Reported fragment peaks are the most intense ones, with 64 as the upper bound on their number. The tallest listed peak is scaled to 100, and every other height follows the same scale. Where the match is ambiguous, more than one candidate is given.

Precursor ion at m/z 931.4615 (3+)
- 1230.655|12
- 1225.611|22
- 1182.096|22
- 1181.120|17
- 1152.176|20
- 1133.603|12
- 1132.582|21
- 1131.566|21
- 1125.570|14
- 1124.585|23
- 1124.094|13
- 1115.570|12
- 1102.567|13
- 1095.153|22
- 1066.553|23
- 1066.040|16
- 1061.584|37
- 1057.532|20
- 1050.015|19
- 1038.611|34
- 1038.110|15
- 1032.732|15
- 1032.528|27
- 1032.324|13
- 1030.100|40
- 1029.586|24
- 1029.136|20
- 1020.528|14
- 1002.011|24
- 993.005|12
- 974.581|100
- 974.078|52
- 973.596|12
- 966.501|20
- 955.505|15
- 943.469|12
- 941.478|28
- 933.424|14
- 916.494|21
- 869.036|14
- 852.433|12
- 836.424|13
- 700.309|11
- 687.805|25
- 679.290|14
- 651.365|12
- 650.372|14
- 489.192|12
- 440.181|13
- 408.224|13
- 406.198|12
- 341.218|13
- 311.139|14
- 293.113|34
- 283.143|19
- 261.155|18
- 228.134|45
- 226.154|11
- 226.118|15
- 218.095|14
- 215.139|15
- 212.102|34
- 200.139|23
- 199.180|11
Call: VGWSTMQASLDLGTDKFGFGFGGTGKK
P(correct): 90%
Modifications: none
Elemental formula: C126H190N32O38S
Bond coverage: 10 of 26
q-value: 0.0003
Protein: ATP-dependent RNA helicase DDX1 (Ddx1, Q91VR5)
Protein's organism: Mus musculus
Residues the ladder does not order: V1-W3, S9-D15, G18-G20, F21-K27
Peak labels:
955.505: y10
966.501: y19++
993.005: y20-H2O++
1002.011: y20++
1050.015: b20++
1057.532: y21-NH3++
1066.040: y21++
1102.567: y11
1131.566: y22++
1182.096: y23++
1225.611: y24++
1230.655: y12

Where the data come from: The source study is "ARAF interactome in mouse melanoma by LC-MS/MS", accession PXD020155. Species: Mus musculus. Experimental condition: strain: NRAS-mutated mouse melanoma cells; material: cultured melanoma cells; medium: HAM F-12 with 10% fetal bovine serum; extract: anti-ARAF immunoprecipitation, on-bead tryptic digest. The peptides come from proteins digested with trypsin. The mass spectrometer used was Q Exactive HF-X, with HCD as the fragmentation method.